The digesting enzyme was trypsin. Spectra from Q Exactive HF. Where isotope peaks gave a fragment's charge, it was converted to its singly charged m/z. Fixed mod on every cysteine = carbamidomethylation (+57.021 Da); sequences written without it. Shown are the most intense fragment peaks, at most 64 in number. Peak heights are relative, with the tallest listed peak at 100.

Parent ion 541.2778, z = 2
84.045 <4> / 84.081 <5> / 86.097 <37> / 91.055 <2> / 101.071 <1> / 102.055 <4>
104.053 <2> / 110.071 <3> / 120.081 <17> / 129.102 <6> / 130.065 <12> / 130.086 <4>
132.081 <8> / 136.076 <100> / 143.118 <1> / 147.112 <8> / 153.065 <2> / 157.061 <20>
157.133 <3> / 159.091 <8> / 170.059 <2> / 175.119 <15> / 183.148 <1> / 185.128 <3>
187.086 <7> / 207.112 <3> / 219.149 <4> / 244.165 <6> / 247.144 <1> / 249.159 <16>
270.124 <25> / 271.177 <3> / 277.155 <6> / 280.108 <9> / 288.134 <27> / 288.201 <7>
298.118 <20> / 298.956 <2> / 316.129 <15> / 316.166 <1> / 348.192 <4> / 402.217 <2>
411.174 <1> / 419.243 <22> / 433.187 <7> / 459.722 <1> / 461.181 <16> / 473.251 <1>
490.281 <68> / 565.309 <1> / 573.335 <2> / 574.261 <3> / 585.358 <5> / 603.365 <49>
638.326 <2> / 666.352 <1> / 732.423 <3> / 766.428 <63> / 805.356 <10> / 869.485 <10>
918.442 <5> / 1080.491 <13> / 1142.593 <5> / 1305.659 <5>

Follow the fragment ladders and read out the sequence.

Since the precursor at m/z 541.2778 has charge 2+, its neutral mass is 1080.541 Da.

For the y series, read from the C-terminus and start from water plus a proton (19.018):
y1 175.119: +156.101 = R
y2 288.201: +113.082 = L/I
y3 419.243: +131.042 = M
y4 490.281: +71.038 = A
y5 603.365: +113.084 = L/I
y6 766.428: +163.063 = Y
From the final y ion to the full peptide (MH+): 315.12 = perhaps E + W (order unknown)

From these steps alone: {315.12}YLAMLR. Any L could be I.

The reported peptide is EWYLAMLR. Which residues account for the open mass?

Gap 315.12 -> EW (315.122)
Peptide mass: 1080.543 Da (calculated).

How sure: almost certain
Identified fragments: imm. E-H2O 84.045, imm. L/I 86.097, a1 102.055, imm. M 104.053, imm. Y 136.076, internal LA-CO 157.133, imm. W 159.091, y1 175.119, internal LA 185.128, internal YL-CO 249.159, y2-NH3 271.177, internal YL 277.155, a2 288.134, y2 288.201, b2-H2O 298.118, b2 316.129, internal YLA 348.192, y3-NH3 402.217, y3 419.243, b3-H2O 461.181, y4-NH3 473.251, y4 490.281, b4-H2O 574.261, y5 603.365, y6 766.428